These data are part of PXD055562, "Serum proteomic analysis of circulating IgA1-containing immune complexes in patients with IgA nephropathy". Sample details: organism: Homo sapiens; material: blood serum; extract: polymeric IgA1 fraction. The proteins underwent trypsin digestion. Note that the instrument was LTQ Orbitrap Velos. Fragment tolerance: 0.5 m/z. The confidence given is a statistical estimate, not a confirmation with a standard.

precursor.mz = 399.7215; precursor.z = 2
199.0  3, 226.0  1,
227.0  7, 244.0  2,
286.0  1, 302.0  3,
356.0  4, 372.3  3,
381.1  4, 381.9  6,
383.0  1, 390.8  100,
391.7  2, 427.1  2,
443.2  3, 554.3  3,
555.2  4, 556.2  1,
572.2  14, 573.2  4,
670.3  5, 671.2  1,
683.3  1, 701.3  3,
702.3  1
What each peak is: 244.0 is y2, 372.3 is y3, 443.2 is y4, 572.2 is y5, 701.3 is y6, 227.0 is b2, 356.0 is b3, 427.1 is b4, 226.0 is y2-H2O, 554.3 is y5-H2O, 683.3 is y6-H2O, 199.0 is a2, 390.8 is precursor-H2O 2+, 573.2 is y5 13C, 702.3 is y6 13C
Sequence: PEEAKPK [99%]
Formula: C35H59N9O12
Theoretical neutral mass: 797.4283 Da
Share of listed intensity explained: 84%
Bonds covered: 5 of 6
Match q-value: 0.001
Observed mass: 797.428 Da
Termini: one end was not made by the enzyme